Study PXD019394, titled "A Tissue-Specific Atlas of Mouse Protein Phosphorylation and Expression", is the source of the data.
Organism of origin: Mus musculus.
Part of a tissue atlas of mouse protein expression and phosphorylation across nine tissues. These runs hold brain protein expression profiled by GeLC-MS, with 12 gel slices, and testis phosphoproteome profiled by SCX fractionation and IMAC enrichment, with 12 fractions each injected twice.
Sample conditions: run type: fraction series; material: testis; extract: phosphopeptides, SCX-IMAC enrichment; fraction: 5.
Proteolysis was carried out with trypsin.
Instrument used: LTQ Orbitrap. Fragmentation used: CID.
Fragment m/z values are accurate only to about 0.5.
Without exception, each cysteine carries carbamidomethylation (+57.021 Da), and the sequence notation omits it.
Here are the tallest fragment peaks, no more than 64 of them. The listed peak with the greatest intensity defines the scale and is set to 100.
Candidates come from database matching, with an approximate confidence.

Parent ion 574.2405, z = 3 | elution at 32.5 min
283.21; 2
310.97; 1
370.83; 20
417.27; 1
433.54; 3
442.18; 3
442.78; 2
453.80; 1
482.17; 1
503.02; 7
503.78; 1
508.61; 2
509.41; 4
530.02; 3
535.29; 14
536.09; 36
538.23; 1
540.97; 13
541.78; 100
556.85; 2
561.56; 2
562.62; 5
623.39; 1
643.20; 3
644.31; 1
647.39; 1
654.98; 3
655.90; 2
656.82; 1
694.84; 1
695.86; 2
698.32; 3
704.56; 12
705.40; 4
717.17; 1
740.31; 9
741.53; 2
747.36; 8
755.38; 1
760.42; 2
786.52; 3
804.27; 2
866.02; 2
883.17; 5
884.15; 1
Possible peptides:
1. LNGQHS[Phospho]PS[Phospho]PPEIER - 99%
Modifications: phosphorylation on S6 and phosphorylation on S8; Intensity explained: 54%; Protein match: Probable RNA-binding protein 46 (Rbm46, P86049); Residues: 354-367; Protein's organism: Mus musculus; Observed mass: 1719.700 Da; Order not shown by the fragments: L1-N2, G3-Q4, H5-S6, P7-S8, P10-R14
Fragment annotation: 370.83 y6++ | 442.18 b8-H3PO4++ | 503.02 y8++ | 541.78 p-H3PO4+++ | 643.20 y5+ | 644.31 y5+ M+1 | 654.98 y10++ | 698.32 y12-H3PO4++ | 740.31 y6+ | 747.36 y12++